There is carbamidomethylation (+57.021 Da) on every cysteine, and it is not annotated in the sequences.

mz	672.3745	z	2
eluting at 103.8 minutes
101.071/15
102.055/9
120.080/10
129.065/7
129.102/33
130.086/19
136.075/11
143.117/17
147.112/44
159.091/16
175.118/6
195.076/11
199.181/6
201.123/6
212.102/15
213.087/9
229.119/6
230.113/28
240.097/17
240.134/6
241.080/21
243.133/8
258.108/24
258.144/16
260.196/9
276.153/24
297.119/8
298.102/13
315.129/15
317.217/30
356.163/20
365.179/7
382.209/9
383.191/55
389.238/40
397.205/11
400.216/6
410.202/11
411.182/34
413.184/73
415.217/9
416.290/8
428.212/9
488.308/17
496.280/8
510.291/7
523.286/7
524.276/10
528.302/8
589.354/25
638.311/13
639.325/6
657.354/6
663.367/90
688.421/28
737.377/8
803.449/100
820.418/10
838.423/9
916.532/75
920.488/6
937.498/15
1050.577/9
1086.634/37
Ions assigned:
147.112,y1 +K
276.153,y2 +E
389.238,y3 +L
488.308,y4 +V
589.354,y5 +T
688.421,y6 +V
803.449,y7 +D
916.532,y8 +I
1086.634,y10 +GL
258.108,b2 +QE
315.129,b3 +G
428.212,b4 +L
129.102,y1-H2O
130.086,y1-NH3
258.144,y2-H2O
240.097,b2-H2O
241.080,b2-NH3
297.119,b3-H2O
298.102,b3-NH3
410.202,b4-H2O
411.182,b4-NH3
523.286,b5-H2O
638.311,b6-H2O
737.377,b7-H2O
838.423,b8-H2O
937.498,b9-H2O
1050.577,b10-H2O
101.071,a1
230.113,a2
400.216,a4
663.367,parent-H2O++
201.123,VT internal
229.119,ID internal
243.133,LE internal
415.217,DVTV internal
102.055,imm. E
Best candidate: QEGLIDVTVLEK
Probability: 0.99
PTMs: none
Chemical formula: C59H102N14O21
Monoisotopic mass: 1342.7344 Da
Intensity explained: 68%
Backbone bonds with an ion: 10 of 11
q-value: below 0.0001

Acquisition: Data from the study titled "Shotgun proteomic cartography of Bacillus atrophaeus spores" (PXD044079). Taxon: Bacillus atrophaeus ATCC 9372. Recorded for this sample: strain: ATCC 9372; material: spores; extract: SDS-PAGE single band, trypsin digest. Digestion: trypsin. MS used: Q Exactive HF.